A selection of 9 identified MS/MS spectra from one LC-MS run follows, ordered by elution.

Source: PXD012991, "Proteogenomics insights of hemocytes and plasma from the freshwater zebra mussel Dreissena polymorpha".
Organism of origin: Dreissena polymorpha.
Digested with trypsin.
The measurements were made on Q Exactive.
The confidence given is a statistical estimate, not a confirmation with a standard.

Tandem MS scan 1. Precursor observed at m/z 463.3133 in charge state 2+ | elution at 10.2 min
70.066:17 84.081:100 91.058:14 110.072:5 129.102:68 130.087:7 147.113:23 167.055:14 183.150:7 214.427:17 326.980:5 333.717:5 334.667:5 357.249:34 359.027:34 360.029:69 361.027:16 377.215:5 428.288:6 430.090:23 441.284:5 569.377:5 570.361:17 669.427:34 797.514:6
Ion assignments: imm. P 70.066, imm. K-NH3 84.081, y1-H2O 129.102, y1-NH3 130.087, y1 147.113, b7++ 333.717, y3 357.249, y4 428.288, b6 569.377, y6 570.361, y7 669.427, y8 797.514
Peptide matches: {"KKVAAAPLK": "very high"}
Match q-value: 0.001; Observed mass: 924.612 Da

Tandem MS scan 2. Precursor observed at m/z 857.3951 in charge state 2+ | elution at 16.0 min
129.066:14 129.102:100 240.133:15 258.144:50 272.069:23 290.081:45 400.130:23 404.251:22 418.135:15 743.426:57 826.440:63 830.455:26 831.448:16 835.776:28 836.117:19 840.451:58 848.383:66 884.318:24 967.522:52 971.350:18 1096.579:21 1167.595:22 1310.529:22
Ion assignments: y1-H2O 129.102, y2-H2O 258.144, b2-H2O 272.069, b2 290.081, b3-H2O 400.130, y3 404.251, b3 418.135, y6 743.426, y7 830.455, precursor-H2O++ 848.383, b7 884.318, y8 967.522, b8 971.350, y9 1096.579, y10 1167.595, b11 1310.529
Peptide matches: {"EC(cam)QEAEHSPELKEK": "very high"}
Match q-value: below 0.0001; Observed mass: 1712.776 Da

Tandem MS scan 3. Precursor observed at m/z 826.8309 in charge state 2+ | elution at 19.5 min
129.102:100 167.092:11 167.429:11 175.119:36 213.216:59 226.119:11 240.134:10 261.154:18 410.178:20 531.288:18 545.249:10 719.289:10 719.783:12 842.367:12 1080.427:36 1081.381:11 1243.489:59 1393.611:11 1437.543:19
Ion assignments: y1 175.119, b4 410.178, y4 531.288, y11++ 719.289, y8 1080.427, y9 1243.489, y11 1437.543
Peptide matches: {"SQGHYNC(cam)C(cam)DQIDR": "high"}
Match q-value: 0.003; Observed mass: 1651.647 Da

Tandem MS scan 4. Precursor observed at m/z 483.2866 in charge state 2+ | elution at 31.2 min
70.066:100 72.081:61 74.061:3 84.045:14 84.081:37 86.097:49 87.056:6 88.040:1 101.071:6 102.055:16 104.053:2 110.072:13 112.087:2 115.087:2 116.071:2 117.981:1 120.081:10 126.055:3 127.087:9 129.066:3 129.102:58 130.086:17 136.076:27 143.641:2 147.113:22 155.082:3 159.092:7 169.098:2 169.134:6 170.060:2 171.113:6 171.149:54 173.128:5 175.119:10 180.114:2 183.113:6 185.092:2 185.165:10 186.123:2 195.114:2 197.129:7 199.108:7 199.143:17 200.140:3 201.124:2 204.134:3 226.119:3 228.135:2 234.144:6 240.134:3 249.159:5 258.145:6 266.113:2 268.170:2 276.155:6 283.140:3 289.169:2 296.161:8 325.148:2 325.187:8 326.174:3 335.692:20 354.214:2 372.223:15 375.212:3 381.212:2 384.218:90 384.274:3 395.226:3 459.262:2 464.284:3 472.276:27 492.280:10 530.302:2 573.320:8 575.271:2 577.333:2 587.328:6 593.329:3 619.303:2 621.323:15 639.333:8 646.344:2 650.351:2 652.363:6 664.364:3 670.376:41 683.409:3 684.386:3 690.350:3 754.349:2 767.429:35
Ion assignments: imm. P 70.066, imm. V 72.081, imm. T 74.061, imm. E-H2O 84.045, imm. K-NH3 84.081, imm. E 102.055, y1-H2O 129.102, y1-NH3 130.086, y1 147.113, internal-VP-CO 169.134, internal-PT-CO 171.113, a2 171.149, internal-PP 195.114, internal-VP 197.129, internal-PT 199.108, b2 199.143, y2-H2O 258.145, y2 276.155, internal-PPT 296.161, internal-PVE 326.174, y6++ 335.692, y7-H2O++ 375.212, y7++ 384.218, internal-VPPT 395.226, y4 472.276, internal-PPTPV 492.280, y5 573.320, internal-PPTPVE 621.323, y6-H2O 652.363, y6 670.376, y7 767.429
Peptide matches: {"VVPPTPVEK": "very high"}
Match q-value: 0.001; Observed mass: 964.559 Da

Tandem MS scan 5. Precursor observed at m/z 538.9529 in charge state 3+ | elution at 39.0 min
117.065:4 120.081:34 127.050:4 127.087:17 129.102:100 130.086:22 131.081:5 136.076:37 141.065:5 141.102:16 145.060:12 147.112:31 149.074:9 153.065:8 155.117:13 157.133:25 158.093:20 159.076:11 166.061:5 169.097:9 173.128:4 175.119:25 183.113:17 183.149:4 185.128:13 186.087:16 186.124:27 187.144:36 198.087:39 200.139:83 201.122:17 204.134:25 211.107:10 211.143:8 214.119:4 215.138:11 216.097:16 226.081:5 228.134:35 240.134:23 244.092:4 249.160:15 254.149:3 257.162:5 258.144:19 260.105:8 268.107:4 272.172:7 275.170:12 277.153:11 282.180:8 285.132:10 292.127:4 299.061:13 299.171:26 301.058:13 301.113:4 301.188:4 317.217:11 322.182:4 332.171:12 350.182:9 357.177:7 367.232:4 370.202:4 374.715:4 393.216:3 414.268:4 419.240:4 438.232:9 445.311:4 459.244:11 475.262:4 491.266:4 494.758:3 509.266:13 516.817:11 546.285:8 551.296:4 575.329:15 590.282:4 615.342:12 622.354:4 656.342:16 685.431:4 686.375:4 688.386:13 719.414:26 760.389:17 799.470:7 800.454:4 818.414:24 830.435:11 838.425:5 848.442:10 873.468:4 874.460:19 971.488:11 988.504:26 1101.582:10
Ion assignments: a2 117.065, b2-H2O 127.050, y1-H2O 129.102, y1-NH3 130.086, b2 145.060, y1 147.112, y2-H2O 186.124, b3-H2O 198.087, y2 204.134, b3 216.097, y3 317.217, y4 445.311, y9++ 494.758, y10++ 551.296, y8 874.460, y9 988.504, y10 1101.582
Peptide matches: {"GSALNALNGENEKLGK": "very high"}
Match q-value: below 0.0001; Observed mass: 1613.837 Da

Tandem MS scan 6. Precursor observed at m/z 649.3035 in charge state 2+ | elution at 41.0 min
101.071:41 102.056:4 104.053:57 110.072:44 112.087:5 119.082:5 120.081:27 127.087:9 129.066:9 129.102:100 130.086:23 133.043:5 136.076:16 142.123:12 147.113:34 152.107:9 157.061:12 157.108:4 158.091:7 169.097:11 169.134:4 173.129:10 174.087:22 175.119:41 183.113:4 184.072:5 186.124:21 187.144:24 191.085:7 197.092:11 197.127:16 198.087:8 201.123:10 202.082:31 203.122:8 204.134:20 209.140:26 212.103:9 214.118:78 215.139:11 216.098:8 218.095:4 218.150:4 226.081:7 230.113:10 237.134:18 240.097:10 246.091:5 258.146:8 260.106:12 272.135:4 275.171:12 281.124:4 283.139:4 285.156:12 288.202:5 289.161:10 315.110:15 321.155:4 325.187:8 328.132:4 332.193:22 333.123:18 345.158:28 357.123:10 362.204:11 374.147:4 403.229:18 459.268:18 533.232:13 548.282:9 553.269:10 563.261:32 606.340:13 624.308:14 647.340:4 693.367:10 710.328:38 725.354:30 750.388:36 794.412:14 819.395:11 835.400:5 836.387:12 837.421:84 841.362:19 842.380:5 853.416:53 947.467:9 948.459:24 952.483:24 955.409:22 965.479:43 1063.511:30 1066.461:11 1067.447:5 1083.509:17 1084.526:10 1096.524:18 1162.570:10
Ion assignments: imm. Q 101.071, imm. M 104.053, imm. R-NH3 112.087, imm. F 120.081, y1-H2O 157.108, y1-NH3 158.091, a2 174.087, y1 175.119, b2-H2O 184.072, b2 202.082, y2-NH3 272.135, internal-GLN 285.156, y2 289.161, b3-H2O 315.110, b3 333.123, y4 459.268, y5 606.340, y6 693.367, y7 750.388, y8 837.421, y9-H2O 947.467, y9-NH3 948.459, y9 965.479, y10 1096.524
Peptide matches: {"NSMQSGSFGLNR": "very high"}
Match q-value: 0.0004; Observed mass: 1296.592 Da
Another precursor seems to contribute: VNMVQTASQYR/2 at m/z 648.82, with b2 214.118, b3 345.158, y4 553.269, y5 624.308, y6 725.354, y7 853.416, y8 952.483

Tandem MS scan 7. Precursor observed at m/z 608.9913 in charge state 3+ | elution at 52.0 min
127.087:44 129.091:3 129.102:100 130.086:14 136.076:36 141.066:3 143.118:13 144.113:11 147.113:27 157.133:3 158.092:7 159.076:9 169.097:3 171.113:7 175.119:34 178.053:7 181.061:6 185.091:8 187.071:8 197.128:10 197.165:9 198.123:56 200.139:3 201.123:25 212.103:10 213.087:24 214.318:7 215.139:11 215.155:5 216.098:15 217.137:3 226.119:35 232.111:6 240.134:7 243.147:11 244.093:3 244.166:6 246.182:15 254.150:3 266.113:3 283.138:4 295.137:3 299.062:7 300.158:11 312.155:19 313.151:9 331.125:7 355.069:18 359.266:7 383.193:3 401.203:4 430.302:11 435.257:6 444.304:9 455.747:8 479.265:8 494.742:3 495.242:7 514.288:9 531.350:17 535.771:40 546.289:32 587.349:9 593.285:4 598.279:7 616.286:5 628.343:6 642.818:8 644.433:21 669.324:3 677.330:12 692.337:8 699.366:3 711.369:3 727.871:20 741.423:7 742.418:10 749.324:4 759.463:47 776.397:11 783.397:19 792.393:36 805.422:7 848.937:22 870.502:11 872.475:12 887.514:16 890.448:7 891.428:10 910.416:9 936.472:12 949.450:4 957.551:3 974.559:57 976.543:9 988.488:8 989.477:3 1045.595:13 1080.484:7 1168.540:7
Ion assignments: imm. Y 136.076, y1-NH3 158.092, y1 175.119, y3 444.304, y8++ 535.771, y9++ 593.285, y10++ 642.818, y11++ 699.366, y12++ 727.871, y13++ 792.393, y14++ 848.937, y7-NH3 890.448, y9-NH3 1168.540
Peptide matches: {"KIEGIVDYANYDLRR": "very high"}
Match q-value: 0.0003; Observed mass: 1823.952 Da

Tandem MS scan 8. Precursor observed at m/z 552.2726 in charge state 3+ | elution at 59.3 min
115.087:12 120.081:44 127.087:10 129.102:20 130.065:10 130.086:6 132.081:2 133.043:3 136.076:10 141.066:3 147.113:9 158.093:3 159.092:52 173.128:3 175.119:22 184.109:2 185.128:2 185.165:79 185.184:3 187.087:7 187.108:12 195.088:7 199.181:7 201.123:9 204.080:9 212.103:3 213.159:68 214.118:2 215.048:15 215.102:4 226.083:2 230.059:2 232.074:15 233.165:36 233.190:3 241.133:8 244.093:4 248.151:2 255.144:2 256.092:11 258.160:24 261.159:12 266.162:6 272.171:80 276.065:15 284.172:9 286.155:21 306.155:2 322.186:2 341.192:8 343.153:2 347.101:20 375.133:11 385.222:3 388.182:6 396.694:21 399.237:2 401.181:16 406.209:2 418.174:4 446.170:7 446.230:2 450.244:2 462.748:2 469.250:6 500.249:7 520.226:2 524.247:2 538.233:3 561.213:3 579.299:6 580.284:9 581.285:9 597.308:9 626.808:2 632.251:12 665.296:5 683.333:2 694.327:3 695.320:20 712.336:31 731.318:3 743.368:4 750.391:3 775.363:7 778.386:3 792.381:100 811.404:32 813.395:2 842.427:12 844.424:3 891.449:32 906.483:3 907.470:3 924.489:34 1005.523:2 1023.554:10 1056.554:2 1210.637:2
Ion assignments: y1-H2O 129.102, y1-NH3 130.086, imm. C(cam) 133.043, y1 147.113, imm. W 159.092, a2 204.080, b2 232.074, y2-H2O 266.162, y2 284.172, y3 341.192, b3 347.101, internal-C(cam)DV 375.133, internal-VWV 385.222, internal-WVL 399.237, internal-DVW 401.181, y7++ 406.209, a4 418.174, b4 446.170, y8++ 462.748, y4 469.250, internal-DVWV 500.249, internal-C(cam)DVW 561.213, y5-NH3 580.284, y5 597.308, b5 632.251, y6-H2O 694.327, y6 712.336, b6 731.318, y13++ 792.381, y7 811.404, y8-H2O 906.483, y8-NH3 907.470, y8 924.489, y9 1023.554
Peptide matches: {"AC(cam)DVWVLVDQQGHK": "very high"}
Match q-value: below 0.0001; Observed mass: 1653.796 Da

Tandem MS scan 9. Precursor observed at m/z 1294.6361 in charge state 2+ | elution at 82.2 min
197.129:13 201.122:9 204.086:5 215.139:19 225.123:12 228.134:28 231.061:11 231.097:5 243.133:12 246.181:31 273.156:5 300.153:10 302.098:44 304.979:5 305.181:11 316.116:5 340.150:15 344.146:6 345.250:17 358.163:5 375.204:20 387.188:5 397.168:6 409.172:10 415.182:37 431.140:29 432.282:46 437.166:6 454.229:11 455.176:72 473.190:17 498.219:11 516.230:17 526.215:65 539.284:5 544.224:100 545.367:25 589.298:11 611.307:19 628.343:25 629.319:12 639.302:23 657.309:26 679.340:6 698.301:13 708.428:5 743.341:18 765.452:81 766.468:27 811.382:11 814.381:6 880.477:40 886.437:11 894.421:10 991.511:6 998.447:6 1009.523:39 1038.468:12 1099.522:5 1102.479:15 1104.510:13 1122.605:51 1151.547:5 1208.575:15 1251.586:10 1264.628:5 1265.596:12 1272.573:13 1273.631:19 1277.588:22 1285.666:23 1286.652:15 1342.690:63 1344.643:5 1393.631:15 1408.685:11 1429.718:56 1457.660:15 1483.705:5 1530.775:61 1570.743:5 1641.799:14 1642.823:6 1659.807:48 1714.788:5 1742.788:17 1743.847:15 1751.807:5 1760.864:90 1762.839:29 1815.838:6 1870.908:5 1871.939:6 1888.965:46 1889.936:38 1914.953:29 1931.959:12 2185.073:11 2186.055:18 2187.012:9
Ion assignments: b2 228.134, y3 305.181, b3 375.204, y5 539.284, y7-CH4SO 679.340, y7 743.341, y8 814.381, y11-CH4SO 1038.468, y11 1102.479, y12-CH4SO 1151.547, y13-CH4SO 1208.575, y13 1272.573, y15 1457.660, y16 1570.743, y18 1714.788, y19 1815.838
Peptide matches: {"LNFIDVATGSLGQGLGC(cam)AAGM(ox)AYTGK": "high"}
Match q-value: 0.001; Observed mass: 2587.258 Da